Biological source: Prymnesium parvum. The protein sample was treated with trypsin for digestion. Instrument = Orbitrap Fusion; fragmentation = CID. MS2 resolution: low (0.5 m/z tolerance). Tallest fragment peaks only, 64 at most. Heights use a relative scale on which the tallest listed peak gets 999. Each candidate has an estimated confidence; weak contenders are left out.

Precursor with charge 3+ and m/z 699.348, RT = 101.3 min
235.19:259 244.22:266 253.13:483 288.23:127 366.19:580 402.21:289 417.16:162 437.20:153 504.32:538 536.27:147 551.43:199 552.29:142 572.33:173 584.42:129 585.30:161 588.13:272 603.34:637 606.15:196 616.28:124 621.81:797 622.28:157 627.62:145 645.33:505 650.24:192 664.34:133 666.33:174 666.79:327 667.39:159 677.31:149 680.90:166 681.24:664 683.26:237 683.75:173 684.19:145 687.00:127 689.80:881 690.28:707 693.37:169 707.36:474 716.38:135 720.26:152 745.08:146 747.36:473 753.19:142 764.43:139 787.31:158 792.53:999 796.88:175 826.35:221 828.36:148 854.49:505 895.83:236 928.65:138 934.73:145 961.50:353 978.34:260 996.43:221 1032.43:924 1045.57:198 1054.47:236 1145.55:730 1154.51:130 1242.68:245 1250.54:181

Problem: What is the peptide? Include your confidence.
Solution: DHQVNIFPGGDAELVSELR (prob. 0.99)

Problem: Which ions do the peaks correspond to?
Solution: 235.19 -> b2-18; 253.13 -> b2; 288.23 -> y2; 417.16 -> y3; 504.32 -> y4; 603.34 -> y5; 621.81 -> y12^2+; 693.37 -> precursor-18^3+; 707.36 -> b6; 716.38 -> y6; 747.36 -> b14^2+; 796.88 -> b15^2+; 854.49 -> b7; 961.50 -> b18^2+; 1145.55 -> y11; 1242.68 -> y12

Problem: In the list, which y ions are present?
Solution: y2, y3, y4, y5, y6, y11 and y12.

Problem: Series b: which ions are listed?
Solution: b2, b6, b7, b14, b15 and b18.

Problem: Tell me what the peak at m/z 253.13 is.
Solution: m/z 253.13 is assigned as b2, that is, the first 2 residues (DH), charge 1+.

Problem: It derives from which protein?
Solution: AAA+ ATPase domain-containing protein (AB1Y20_018915, A0AB34JR43), residues 101 to 119.